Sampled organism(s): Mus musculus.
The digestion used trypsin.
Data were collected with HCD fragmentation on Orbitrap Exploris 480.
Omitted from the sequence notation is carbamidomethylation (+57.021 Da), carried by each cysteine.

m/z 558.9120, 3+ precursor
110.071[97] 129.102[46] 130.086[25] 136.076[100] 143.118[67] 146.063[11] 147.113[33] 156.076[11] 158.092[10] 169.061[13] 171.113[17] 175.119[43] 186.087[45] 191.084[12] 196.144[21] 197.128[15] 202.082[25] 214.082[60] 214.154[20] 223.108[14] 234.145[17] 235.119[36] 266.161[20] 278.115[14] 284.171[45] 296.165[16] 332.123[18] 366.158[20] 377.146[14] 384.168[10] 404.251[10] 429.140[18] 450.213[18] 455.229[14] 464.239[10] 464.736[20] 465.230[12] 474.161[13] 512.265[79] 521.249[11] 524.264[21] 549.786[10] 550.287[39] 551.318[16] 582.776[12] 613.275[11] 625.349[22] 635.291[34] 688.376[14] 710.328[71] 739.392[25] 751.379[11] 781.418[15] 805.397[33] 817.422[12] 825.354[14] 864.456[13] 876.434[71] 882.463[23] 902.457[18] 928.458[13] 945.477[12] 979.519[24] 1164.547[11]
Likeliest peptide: MSYEPNKDPYGSMR
Posterior probability: 0.90
Modifications: none
Molecular formula: C71H107N19O24S2
Calculated monoisotopic mass: 1673.7178 Da
Matched intensity: 18%
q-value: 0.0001
Source protein: AT-rich interactive domain-containing protein 1A (Arid1a, A2BH40)
Position in protein: 1225-1238
Taxon: Mus musculus
Precursor neutral mass: 1673.714 Da
Annotation: y1+ = 175.119; y4+ = 450.213; y5+ = 613.275; y6+ = 710.328; y7+ = 825.354; y10+ = 1164.547; y10++ = 582.776; y1-NH3+ = 158.092; a2+ = 191.084; immonium Y = 136.076
Probably mixed in: GIQEHFGLSK [z=2] - y1+ = 147.113; b2+ = 171.113; y2+ = 234.145; y4+ = 404.251; y5+ = 551.318; y6+ = 688.376; y7+ = 817.422; y8+ = 945.477